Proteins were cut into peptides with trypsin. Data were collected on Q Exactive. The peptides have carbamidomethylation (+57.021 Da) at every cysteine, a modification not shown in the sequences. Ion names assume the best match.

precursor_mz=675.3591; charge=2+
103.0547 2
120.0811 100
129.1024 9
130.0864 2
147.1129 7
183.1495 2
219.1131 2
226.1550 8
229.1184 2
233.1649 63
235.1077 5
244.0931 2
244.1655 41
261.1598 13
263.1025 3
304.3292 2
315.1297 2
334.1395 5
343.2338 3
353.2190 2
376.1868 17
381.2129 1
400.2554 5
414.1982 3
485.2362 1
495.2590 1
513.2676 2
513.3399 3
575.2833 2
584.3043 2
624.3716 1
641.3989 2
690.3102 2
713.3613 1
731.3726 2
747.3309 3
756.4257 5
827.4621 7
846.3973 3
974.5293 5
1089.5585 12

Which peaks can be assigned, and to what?
147.1129 y1 | 244.1655 y2 | 343.2338 y3 | 400.2554 y4 | 513.3399 y5 | 641.3989 y6 | 756.4257 y7 | 827.4621 y8 | 974.5293 y9 | 1089.5585 y10 | 261.1598 b2 | 376.1868 b3 | 129.1024 y1-H2O | 130.0864 y1-NH3 | 226.1550 y2-H2O | 624.3716 y6-NH3 | 233.1649 a2 | 219.1131 internal-FA | 229.1184 internal-LD | 235.1077 internal-DF-CO | 244.0931 internal-DQ | 263.1025 internal-DF | 315.1297 internal-ADQ | 334.1395 internal-DFA | 414.1982 internal-DQLG | 120.0811 Imm-F

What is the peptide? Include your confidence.
FLDFADQLGVPK
P(correct): 99%

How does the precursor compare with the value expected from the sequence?
Theory gives m/z 675.3586; the error is then +0.7 ppm.

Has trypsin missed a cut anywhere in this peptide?
No missed sites.